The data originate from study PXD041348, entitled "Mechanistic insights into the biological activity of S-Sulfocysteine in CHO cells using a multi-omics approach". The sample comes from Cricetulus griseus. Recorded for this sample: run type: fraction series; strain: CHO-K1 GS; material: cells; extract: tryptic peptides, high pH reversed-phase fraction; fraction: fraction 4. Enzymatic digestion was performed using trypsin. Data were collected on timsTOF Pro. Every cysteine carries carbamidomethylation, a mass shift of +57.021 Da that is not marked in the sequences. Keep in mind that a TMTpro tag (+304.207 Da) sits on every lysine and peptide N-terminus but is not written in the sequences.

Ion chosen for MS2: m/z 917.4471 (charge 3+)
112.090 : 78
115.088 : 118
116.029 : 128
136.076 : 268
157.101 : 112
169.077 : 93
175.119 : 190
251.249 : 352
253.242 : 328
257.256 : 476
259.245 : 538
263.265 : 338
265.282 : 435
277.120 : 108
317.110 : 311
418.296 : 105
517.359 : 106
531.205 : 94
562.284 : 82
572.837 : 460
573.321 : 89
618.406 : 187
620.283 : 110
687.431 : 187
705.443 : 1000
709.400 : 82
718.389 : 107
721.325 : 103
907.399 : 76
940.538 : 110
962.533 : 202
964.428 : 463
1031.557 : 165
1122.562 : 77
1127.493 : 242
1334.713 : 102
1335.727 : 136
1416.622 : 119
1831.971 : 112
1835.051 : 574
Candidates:
1. LVTSPCCIVTSTYGWTANMER (99%)
Mods: only the fixed ones | Theoretical neutral mass: 2749.3198 Da | Bond coverage: 13 of 20 | Observed mass: 2749.319 Da | Order not shown by the fragments: P5-C6, I8-V9, T10-T12, A17-E20
Fragment ions:
| m/z | ion |
|---|---|
| 136.076 | immonium Y |
| 175.119 | y_1 |
| 418.296 | b_1 |
| 517.359 | b_2 |
| 531.205 | int. PCCI |
| 618.406 | b_3 |
| 620.283 | y_5 |
| 687.431 | b_4-18 |
| 705.443 | b_4 |
| 721.325 | y_6 |
| 907.399 | y_7 |
| 962.533 | b_6 |
| 964.428 | y_8 |
| 1122.562 | b_7 |
| 1127.493 | y_9 |
| 1334.713 | b_9 |
| 1335.727 | b_9 isotope |
| 1416.622 | y_12 |